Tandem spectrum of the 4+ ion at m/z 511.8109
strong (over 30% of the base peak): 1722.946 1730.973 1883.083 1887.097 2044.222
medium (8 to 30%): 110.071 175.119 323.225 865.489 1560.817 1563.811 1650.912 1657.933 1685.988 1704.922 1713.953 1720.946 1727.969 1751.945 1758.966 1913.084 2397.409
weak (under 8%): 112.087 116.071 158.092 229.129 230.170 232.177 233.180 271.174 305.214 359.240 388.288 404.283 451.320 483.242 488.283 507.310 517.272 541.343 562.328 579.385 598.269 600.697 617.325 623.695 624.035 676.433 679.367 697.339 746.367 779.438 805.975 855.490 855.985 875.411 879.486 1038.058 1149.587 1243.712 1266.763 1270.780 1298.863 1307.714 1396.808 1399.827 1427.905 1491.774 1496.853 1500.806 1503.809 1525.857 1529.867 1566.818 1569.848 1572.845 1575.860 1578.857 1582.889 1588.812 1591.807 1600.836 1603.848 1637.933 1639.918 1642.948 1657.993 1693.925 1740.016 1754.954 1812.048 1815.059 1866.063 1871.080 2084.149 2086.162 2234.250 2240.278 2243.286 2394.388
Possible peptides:
#1 (tmtpro)-K(tmtpro)K(tmtpro)EEEELAR | highly likely, 90%
Mods: a TMTpro tag on the N-terminus, a TMTpro tag on K1 and a TMTpro tag on K2 | Formula: C71[13C]21H157N17[15N]6O27 | Explained intensity: 17% | Cleavages seen: 7 of 8 | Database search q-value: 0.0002 | From protein: STAM-binding protein (Stambp, Q8R424) | Position in protein: 126-134
Marked peaks: 112.09: immonium R-NH3, 158.09: y1-NH3, 175.12: y1, 229.13: y2-NH3, 305.21: tag ion, 359.24: y3, 488.28: y4, 507.31: prec-H2O++++, 617.33: y5, 624.04: b8+++, 746.37: y6, 875.41: y7, 1298.86: b3, 1307.71: y8, 1427.91: b4, 1657.99: a6, 1685.99: b6, 2044.22: prec

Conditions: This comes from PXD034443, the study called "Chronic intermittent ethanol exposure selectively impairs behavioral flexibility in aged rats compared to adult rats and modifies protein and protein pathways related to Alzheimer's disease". This sample is of Rattus norvegicus origin. Sample conditions: material: hippocampus; time: aged (70 weeks old at start); tmt mix: ethanol gavage and water gavage rats; fraction: 4. The protein sample was treated with trypsin for digestion. Measurements were performed with Q Exactive HF as the instrument.